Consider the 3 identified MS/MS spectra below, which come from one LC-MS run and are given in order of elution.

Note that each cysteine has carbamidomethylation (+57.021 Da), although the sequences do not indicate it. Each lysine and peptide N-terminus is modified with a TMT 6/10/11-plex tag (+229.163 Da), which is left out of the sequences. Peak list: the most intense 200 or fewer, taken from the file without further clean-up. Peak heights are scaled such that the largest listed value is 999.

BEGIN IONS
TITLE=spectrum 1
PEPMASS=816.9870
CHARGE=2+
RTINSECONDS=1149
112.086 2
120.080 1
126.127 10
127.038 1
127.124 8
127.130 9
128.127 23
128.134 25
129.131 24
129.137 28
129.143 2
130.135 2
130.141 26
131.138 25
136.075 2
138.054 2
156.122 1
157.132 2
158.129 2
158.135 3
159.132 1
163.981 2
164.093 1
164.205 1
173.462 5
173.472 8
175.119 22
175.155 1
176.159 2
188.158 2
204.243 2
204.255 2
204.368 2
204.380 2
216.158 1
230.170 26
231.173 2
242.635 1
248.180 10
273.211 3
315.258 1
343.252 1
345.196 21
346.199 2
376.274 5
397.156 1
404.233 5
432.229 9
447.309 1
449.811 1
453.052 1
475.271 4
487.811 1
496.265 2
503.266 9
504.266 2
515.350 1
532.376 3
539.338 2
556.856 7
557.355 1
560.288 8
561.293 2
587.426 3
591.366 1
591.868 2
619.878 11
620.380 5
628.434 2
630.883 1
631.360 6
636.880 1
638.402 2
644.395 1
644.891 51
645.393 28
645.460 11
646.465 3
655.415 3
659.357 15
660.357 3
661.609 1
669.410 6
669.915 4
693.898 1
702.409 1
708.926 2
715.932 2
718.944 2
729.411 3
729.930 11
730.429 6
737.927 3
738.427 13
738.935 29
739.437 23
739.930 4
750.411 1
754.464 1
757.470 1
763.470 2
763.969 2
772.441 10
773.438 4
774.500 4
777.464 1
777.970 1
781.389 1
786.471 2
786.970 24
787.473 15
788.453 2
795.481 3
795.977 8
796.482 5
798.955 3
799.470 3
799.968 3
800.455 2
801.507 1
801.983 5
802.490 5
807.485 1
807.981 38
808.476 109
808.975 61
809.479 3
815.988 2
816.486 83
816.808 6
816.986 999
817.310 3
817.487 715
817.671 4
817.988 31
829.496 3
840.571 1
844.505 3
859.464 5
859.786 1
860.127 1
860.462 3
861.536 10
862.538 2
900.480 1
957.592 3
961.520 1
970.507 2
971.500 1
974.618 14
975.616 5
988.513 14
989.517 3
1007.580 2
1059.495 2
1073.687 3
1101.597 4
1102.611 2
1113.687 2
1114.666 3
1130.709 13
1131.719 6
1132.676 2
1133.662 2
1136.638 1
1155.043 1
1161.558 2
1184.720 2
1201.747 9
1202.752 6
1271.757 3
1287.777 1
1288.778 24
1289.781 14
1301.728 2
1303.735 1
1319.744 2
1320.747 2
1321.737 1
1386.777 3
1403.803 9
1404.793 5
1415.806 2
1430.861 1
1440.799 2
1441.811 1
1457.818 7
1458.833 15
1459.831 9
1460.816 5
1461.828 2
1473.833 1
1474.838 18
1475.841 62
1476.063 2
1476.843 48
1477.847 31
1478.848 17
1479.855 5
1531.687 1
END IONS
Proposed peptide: N(+0.98)SAGVLSEIKR
Conf.: confident, 99%
Could also be: n/a
Calculated mass: 1631.9612 Da
Interpreted peaks:
112.086: imm. R-NH3
126.127: reporter ion
127.124: reporter ion
127.130: reporter ion
128.127: reporter ion
128.134: reporter ion
129.131: reporter ion
129.137: reporter ion
129.143: reporter ion
130.135: reporter ion
130.141: reporter ion
131.138: reporter ion
175.119: y1
230.170: whole tag
231.173: whole tag iso1
345.196: b1
346.199: b1 iso1
404.233: a2
432.229: b2
475.271: a3
487.811: y6 2+
503.266: b3
504.266: b3 iso1
515.350: y2-NH3
532.376: y2
556.856: y8-H2O 2+
557.355: y8-H2O 2+ iso1
560.288: b4
561.293: b4 iso1
628.434: y3-NH3
631.360: a5
644.891: y10 2+
645.393: y10 2+ iso1
645.460: y3
646.465: y3 iso1
659.357: b5
660.357: b5 iso1
729.930: b10 2+
730.429: b10 2+ iso1
757.470: y4-NH3
772.441: b6
773.438: b6 iso1
774.500: y4
807.981: precursor-H2O 2+
808.476: precursor-NH3 2+
808.975: precursor-NH3 2+ iso1
809.479: precursor-NH3 2+ iso2
816.986: precursor 2+
817.487: precursor 2+ iso1
817.988: precursor 2+ iso2
844.505: y5-NH3
859.464: b7
860.462: b7 iso1
861.536: y5
862.538: y5 iso1
957.592: y6-NH3
970.507: b8-H2O
974.618: y6
975.616: y6 iso1
988.513: b8
989.517: b8 iso1
1073.687: y7
1101.597: b9
1113.687: y8-NH3
1130.709: y8
1131.719: y8 iso1
1184.720: y9-NH3
1201.747: y9
1202.752: y9 iso1
1271.757: y10-NH3
1288.778: y10
1289.781: y10 iso1

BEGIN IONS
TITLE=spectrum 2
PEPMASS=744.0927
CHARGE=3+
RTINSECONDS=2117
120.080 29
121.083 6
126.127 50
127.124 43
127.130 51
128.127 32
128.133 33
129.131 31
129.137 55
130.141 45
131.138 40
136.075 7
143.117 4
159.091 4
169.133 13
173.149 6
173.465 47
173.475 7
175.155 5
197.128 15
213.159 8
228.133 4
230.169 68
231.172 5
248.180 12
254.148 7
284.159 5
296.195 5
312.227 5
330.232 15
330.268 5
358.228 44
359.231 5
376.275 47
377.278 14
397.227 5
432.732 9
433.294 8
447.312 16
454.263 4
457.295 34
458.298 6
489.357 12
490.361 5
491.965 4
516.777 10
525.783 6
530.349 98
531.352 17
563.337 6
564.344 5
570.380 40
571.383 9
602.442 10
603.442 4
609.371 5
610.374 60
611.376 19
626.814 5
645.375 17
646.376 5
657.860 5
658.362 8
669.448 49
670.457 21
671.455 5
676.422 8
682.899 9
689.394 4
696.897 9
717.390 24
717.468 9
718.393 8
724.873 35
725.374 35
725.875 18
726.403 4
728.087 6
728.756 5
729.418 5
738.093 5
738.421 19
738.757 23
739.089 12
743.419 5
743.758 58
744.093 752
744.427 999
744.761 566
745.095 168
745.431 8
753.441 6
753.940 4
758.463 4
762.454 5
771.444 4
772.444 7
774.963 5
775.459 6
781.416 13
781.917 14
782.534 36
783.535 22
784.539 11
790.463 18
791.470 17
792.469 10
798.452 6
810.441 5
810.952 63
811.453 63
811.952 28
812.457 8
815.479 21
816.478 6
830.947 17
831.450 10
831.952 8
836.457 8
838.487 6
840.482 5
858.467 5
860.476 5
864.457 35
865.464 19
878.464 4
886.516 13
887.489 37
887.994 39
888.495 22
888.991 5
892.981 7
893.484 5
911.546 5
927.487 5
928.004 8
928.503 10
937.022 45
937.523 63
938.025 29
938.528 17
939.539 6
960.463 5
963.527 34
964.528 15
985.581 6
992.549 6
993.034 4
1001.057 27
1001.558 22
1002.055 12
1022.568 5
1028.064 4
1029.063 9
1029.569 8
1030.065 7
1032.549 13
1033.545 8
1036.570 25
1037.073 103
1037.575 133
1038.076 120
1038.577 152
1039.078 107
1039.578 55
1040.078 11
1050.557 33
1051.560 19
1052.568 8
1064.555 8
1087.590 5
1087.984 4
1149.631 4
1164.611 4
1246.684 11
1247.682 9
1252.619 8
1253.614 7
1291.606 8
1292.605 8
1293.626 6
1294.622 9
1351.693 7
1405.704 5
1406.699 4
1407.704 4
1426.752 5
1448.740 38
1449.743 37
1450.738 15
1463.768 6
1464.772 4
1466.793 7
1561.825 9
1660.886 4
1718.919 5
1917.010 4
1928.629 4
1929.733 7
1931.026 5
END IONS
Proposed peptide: QVLVIPVGMGFLDYAK and a sodium ion in place of a proton (+21.982 Da), position not fixed by the fragments
Conf.: probable, 90%
Could also be: n/a
Interpreted peaks:
120.080: imm. F
121.083: imm. F iso1
126.127: reporter ion
127.124: reporter ion
127.130: reporter ion
128.127: reporter ion
128.133: reporter ion
129.131: reporter ion
129.137: reporter ion
130.141: reporter ion
131.138: reporter ion
136.075: imm. Y
230.169: whole tag
231.172: whole tag iso1
254.148: PVG internal
312.227: VLV internal
330.232: a1
358.228: b1
359.231: b1 iso1
376.275: y1
377.278: y1 iso1
447.312: y2
457.295: b2
458.298: b2 iso1
570.380: b3
571.383: b3 iso1
610.374: y3
611.376: y3 iso1
626.814: y9 2+
669.448: b4
670.457: b4 iso1
671.455: b4 iso2
724.873: y11 2+
725.374: y11 2+ iso1
725.875: y11 2+ iso2
738.093: precursor-H2O 3+
738.421: precursor-NH3 3+
738.757: precursor-NH3 3+ iso1
739.089: precursor-NH3 3+ iso2
744.093: precursor 3+
744.427: precursor 3+ iso1
744.761: precursor 3+ iso2
745.095: precursor 3+ iso3
781.416: y12 2+
781.917: y12 2+ iso1
782.534: b5
783.535: b5 iso1
784.539: b5 iso2
830.947: y13 2+
831.450: y13 2+ iso1
831.952: y13 2+ iso2
887.489: y14 2+
887.994: y14 2+ iso1
888.495: y14 2+ iso2
888.991: y14 2+ iso3
937.022: y15 2+
937.523: y15 2+ iso1
938.025: y15 2+ iso2
938.528: y15 2+ iso3
1064.555: y7
1252.619: y9
1253.614: y9 iso1
1351.693: y10
1448.740: y11
1449.743: y11 iso1
1450.738: y11 iso2
1561.825: y12
1660.886: y13

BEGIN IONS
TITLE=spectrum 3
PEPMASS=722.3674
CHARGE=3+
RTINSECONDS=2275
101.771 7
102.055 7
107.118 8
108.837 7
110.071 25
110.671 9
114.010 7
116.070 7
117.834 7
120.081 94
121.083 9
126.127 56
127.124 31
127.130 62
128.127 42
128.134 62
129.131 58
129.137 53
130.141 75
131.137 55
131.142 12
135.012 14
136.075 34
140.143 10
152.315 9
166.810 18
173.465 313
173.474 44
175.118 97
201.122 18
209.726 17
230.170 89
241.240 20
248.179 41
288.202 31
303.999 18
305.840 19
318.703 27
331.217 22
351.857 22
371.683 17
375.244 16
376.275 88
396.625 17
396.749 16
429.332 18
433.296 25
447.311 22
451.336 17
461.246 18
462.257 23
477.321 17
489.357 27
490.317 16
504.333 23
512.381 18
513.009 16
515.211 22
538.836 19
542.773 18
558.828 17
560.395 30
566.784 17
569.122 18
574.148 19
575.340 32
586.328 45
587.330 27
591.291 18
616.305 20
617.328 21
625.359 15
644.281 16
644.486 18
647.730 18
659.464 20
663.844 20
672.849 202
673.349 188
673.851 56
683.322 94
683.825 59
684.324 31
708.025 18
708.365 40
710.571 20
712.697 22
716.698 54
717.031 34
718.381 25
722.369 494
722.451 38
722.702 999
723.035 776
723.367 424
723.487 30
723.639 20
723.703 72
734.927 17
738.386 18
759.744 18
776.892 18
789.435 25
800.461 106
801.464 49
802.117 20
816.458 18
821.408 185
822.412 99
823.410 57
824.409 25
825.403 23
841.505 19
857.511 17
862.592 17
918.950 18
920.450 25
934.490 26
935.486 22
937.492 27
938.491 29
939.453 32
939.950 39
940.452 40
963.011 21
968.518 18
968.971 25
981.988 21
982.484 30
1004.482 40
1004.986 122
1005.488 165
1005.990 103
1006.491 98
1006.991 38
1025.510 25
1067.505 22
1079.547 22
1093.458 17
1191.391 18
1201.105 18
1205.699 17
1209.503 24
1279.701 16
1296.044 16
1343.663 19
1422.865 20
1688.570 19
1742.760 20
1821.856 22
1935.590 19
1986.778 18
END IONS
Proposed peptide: TMLMDLFFDTLPSNIR, carrying a sodium ion in place of a proton (+21.982 Da) at an undetermined site
Conf.: probable, 90%
Could also be: n/a
Interpreted peaks:
120.081: imm. F
121.083: imm. F iso1
126.127: reporter ion
127.124: reporter ion
127.130: reporter ion
128.127: reporter ion
128.134: reporter ion
129.131: reporter ion
129.137: reporter ion
130.141: reporter ion
131.137: reporter ion
131.142: reporter ion
175.118: y1
230.170: whole tag
288.202: y2
331.217: b1
462.257: b2
542.773: y9 2+
575.340: b3
586.328: y5
587.330: y5 iso1
616.305: y10 2+
663.844: y11-H2O 2+
672.849: y11 2+
673.349: y11 2+ iso1
673.851: y11 2+ iso2
716.698: precursor-NH3 3+
717.031: precursor-NH3 3+ iso1
722.369: precursor 3+
722.702: precursor 3+ iso1
723.035: precursor 3+ iso2
723.367: precursor 3+ iso3
800.461: y7
801.464: y7 iso1
821.408: b5
822.412: b5 iso1
823.410: b5 iso2
824.409: b5 iso3
920.450: y8-NH3
934.490: b6
935.486: b6 iso1
1067.505: y9-NH3

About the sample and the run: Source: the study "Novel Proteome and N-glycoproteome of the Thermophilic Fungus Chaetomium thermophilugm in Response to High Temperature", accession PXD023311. Taxonomy: Thermochaetoides thermophila. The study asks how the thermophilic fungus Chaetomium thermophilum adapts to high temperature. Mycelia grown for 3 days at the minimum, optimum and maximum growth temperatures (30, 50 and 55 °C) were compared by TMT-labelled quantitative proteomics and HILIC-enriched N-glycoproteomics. The sample: strain: CGMCC 3.17990; material: mycelium; medium: CCM medium; time: 3 days growth; temperature: 30, 50 and 55 °C mixed in one TMT set; fraction: 9. Digestion of the proteins employed trypsin. Measured on Q Exactive Plus (HCD).